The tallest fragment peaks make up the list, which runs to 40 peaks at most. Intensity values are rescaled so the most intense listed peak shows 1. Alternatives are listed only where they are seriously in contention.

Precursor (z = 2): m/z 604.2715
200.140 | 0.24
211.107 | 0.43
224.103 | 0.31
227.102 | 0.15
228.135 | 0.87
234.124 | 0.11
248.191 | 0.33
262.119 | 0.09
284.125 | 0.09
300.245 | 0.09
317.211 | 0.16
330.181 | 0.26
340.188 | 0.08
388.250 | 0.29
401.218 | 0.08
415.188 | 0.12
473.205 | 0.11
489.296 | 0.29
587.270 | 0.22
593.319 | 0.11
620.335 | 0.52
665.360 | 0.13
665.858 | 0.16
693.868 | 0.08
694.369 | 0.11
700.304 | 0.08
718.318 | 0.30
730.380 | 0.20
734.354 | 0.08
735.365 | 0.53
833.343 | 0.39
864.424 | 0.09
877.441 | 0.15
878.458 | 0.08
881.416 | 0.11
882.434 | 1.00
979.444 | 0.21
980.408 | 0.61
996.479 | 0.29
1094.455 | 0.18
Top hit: LNFDMTAS[Phospho]PK[Label:2H(4)] (99%)
Explained intensity: 73%
Cleavages seen: 7 of 9
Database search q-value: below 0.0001
Species: Homo sapiens
What each peak is:
* 882.434 = y8-H3PO4
* 228.135 = b2
* 980.408 = y8
* 735.365 = y7-H3PO4
* 620.335 = y6-H3PO4
* 211.107 = b2-NH3
* 833.343 = y7
* 248.191 = y2
* 718.318 = y6
* 388.250 = y4-H3PO4
* 996.479 = y9-H3PO4
* 489.296 = y5-H3PO4
* 200.140 = a2
* 587.270 = y5
* 1094.455 = y9
* 317.211 = y3-H3PO4
* 415.188 = y3
* 473.205 = b4-NH3
* 234.124 = internal NF-CO
* 262.119 = internal NF
* 700.304 = y6-H2O

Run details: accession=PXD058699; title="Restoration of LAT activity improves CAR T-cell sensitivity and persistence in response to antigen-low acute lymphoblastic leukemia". Species sampled: Homo sapiens. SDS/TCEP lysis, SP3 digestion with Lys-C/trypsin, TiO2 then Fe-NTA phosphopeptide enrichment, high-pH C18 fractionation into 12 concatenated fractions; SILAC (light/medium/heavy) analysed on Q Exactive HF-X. Conditions of this sample: strain: Jurkat (CD22BBz CAR clone) co-incubated with NALM6; material: cells; time: 15 min co-incubation; extract: phosphopeptides (TiO2 and Fe-NTA enrichment); fraction: high pH fraction 5. The enzyme used for digestion was trypsin. Setup: Q Exactive HF-X, HCD.